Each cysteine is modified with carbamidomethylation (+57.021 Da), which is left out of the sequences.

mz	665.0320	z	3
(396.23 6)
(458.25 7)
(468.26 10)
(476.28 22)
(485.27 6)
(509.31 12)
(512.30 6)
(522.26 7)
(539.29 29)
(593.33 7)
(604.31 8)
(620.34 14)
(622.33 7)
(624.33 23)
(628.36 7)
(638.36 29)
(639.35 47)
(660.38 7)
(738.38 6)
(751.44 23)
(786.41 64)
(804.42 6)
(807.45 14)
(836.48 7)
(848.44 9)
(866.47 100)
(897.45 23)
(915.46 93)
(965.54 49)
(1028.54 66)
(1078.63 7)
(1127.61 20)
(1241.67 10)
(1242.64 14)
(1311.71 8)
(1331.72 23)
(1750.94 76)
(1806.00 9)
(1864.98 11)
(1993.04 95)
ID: KNPQAVLDVLEFYNSKK (confidence 0.99)
Formula: C91H145N23O27
Precursor mass error: +3.1 ppm
Matched intensity: 75%
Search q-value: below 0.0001
Protein match: Serine/threonine-protein kinase PAK 1 (Pak1, O88643)
Species: Mus musculus
Measured neutral mass: 1992.074 Da
Peak identities: 866.47 is b8; 915.46 is y7; 1750.94 is y15; 1028.54 is y8; 786.41 is y6; 965.54 is b9; 639.35 is y5; 638.36 is b6; 539.29 is b5; 624.33 is internal PQAVLD; 751.44 is b7; 897.45 is y7-H2O; 476.28 is y4; 1127.61 is y9; 1242.64 is y10; 509.31 is internal PQAVL; 1864.98 is y16; 468.26 is b4; 622.33 is y5-NH3; 522.26 is b5-NH3; 1078.63 is b10; 396.23 is internal PQAV

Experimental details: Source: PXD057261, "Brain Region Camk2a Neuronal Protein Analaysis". This sample is of Mus musculus origin. Sample details: extract: BONCAT-labelled protein enrichment (DBCO beads). The proteins had been digested by trypsin. The mass spectrometer was timsTOF Pro.